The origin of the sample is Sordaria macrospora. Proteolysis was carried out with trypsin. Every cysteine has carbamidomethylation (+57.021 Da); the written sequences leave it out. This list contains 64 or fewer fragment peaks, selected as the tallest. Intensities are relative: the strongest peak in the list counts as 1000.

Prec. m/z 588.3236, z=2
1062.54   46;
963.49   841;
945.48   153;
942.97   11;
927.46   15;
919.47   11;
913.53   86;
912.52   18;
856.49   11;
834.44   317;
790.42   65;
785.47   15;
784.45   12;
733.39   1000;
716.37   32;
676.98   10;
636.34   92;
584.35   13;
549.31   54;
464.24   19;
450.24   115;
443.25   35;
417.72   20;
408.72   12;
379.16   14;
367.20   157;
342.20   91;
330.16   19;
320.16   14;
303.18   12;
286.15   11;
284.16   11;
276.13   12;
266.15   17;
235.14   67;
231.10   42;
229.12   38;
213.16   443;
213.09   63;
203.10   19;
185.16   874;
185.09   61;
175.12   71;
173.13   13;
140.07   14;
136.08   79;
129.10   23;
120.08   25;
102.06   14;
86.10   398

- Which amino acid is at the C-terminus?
  Arginine, symbol R.

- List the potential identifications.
  LVETPSVFQR (firm)

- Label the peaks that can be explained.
  - 86.10: immonium L/I
- 102.06: immonium E
- 120.08: immonium F
- 175.12: y1
- 185.09: PS internal
- 185.16: a2
- 203.10: ET-CO internal
- 213.09: ET-H2O internal
- 213.16: b2
- 229.12: VE internal
- 231.10: ET internal
- 303.18: y2
- 330.16: VET internal
- 342.20: b3
- 367.20: y6^2+
- 408.72: y7-H2O^2+
- 417.72: y7^2+
- 443.25: b4
- 450.24: y3
- 549.31: y4
- 636.34: y5
- 716.37: y6-NH3
- 733.39: y6
- 834.44: y7
- 945.48: y8-H2O
- 963.49: y8

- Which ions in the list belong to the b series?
  b2, b3 and b4.

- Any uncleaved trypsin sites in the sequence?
  Missed sites: 0.

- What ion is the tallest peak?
  Assignment for m/z 733.39: y6, i.e. the last 6 residues (PSVFQR), charge 1+.